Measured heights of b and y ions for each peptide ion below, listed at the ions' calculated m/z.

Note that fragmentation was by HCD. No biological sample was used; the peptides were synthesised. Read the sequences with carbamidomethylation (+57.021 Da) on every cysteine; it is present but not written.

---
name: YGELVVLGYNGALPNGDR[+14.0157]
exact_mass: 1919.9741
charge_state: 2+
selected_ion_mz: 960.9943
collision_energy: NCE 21
mz: [361.183, 463.219, 562.287, 572.279, 661.356, 685.363, 774.440, 813.421, 831.461, 927.464, 994.524, 1090.528, 1108.567, 1147.549, 1236.626, 1260.633, 1349.710, 1359.702]
y: [5, 5, 31, 100, 42, 23, 40, 27, 9, 29, 15, 28, 16, 96, 10, 59, 50, 42]
annotation: ["y3", "b4", "b5", "y5", "b6", "y6", "b7", "y8", "b8", "y9", "b9", "y10", "b10", "y11", "b12", "y12", "b13", "y13"]

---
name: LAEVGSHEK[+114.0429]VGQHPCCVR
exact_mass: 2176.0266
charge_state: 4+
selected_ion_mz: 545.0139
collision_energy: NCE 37
mz: [175.119, 185.128, 314.171, 346.154, 414.684, 434.218, 507.224, 540.921, 569.932, 588.939, 594.249, 621.962, 675.344, 677.827, 688.655, 691.301, 742.348, 810.878, 828.360, 882.904, 932.439, 1013.440, 1112.509, 1354.647]
y: [12, 20, 8, 21, 6, 4, 9, 13, 4, 13, 11, 14, 7, 8, 10, 100, 14, 7, 15, 11, 5, 12, 7, 3]
annotation: ["y1", "b2", "b3", "y5++", "y6++", "y3", "y8++", "y12+++", "y13+++", "y14+++", "y4", "y15+++", "b12++", "y10++", "y17+++", "y5", "y11++", "y12++", "y6", "y14++", "y15++", "y8", "y9", "y10"]

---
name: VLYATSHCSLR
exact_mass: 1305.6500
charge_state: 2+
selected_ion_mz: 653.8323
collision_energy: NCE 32
mz: [175.119, 213.160, 288.203, 336.666, 375.235, 376.223, 380.182, 430.706, 447.260, 466.224, 466.718, 535.266, 547.756, 604.298, 672.325, 759.357, 772.399, 860.404, 931.441, 932.429, 1094.505, 1207.589]
y: [11, 62, 3, 7, 7, 23, 7, 26, 6, 35, 9, 20, 100, 38, 28, 49, 2, 76, 80, 22, 100, 6]
annotation: ["y1", "b2", "y2", "y5++", "y3", "b3", "y6++", "y7++", "b4", "y8++", "b8++", "y4", "y9++", "y10++", "y5", "y6", "b7", "y7", "y8", "b8", "y9", "y10"]

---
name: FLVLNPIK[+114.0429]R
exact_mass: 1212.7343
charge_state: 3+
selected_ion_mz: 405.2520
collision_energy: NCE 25
mz: [175.119, 261.160, 314.200, 360.228, 371.222, 417.257, 427.764, 473.312, 477.298, 530.341, 533.840, 587.355, 627.394, 684.408, 741.437, 797.492, 854.521]
y: [7, 54, 75, 31, 19, 100, 9, 8, 10, 17, 4, 29, 99, 9, 54, 2, 12]
annotation: ["y1", "b2", "y4++", "b3", "y5++", "y2", "y6++", "b4", "y7++", "y3", "y8++", "b5", "y4", "b6", "y5", "b7", "y6"]

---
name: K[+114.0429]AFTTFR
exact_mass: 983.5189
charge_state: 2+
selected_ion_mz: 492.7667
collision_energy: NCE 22
mz: [175.119, 314.182, 322.187, 423.235, 461.251, 524.283, 562.298, 663.346, 671.351, 742.388, 810.414]
y: [9, 42, 6, 13, 23, 35, 7, 3, 100, 24, 4]
annotation: ["y1", "b2", "y2", "y3", "b3", "y4", "b4", "b5", "y5", "y6", "b6"]

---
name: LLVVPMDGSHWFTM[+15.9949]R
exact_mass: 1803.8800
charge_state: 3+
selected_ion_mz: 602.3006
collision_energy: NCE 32
mz: [175.119, 227.175, 326.244, 423.202, 425.312, 447.208, 519.235, 570.270, 576.748, 642.268, 690.795, 740.329, 756.350, 789.863, 893.409, 980.441, 1037.462, 1152.489, 1283.530, 1380.582]
y: [3, 61, 22, 3, 1, 2, 7, 7, 9, 10, 100, 13, 7, 3, 4, 1, 5, 4, 3, 5]
annotation: ["y1", "b2", "b3", "y3", "b4", "y6++", "y8++", "y4", "y9++", "y10++", "y11++", "y12++", "y5", "y13++", "y6", "y7", "y8", "y9", "y10", "y11"]

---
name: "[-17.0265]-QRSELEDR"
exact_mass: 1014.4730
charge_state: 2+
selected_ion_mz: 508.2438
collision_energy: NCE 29
mz: [175.119, 268.140, 290.146, 355.172, 419.188, 484.215, 532.273, 597.299, 661.315, 726.342, 748.347, 841.369]
y: [97, 32, 100, 5, 26, 23, 34, 17, 13, 81, 39, 88]
annotation: ["y1", "b2", "y2", "b3", "y3", "b4", "y4", "b5", "y5", "b6", "y6", "b7"]

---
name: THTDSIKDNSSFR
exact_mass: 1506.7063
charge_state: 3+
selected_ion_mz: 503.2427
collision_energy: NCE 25
mz: [175.119, 239.114, 340.162, 409.219, 427.212, 449.717, 455.188, 483.754, 496.251, 506.738, 527.270, 542.221, 584.783, 610.294, 635.307, 655.305, 703.837, 725.321, 853.416]
y: [2, 39, 4, 4, 7, 5, 4, 2, 7, 2, 12, 4, 11, 9, 100, 5, 2, 18, 5]
annotation: ["y1", "b2", "b3", "y3", "y7++", "b8++", "b4", "y8++", "y4", "b9++", "y9++", "b5", "y10++", "y5", "y11++", "b6", "y12++", "y6", "y7"]